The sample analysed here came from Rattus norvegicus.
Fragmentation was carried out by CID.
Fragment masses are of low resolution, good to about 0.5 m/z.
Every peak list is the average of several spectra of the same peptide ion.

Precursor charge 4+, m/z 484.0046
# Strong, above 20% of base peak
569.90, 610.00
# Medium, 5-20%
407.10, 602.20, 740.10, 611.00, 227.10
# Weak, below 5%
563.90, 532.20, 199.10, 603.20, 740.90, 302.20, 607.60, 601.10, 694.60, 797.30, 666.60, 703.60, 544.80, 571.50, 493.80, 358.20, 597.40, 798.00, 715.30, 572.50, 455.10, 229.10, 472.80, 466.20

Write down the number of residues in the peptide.
16 residues in total.

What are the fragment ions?
302.20 [y_2 +PW], 610.00 [y_10^2], 407.10 [y_10^3], 666.60 [y_11^2 +I], 740.10 [y_12^2 +F], 797.30 [y_13^2 +D], 569.90 [y_14^3 +I], 607.60 [y_15^3 +I], 227.10 [b_2 +LI], 602.20 [b_5 +IDF], 199.10 [a_2], 603.20 [b_5 13C]

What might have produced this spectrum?
1. LIIDFIPNHTSDKHPW (0.99)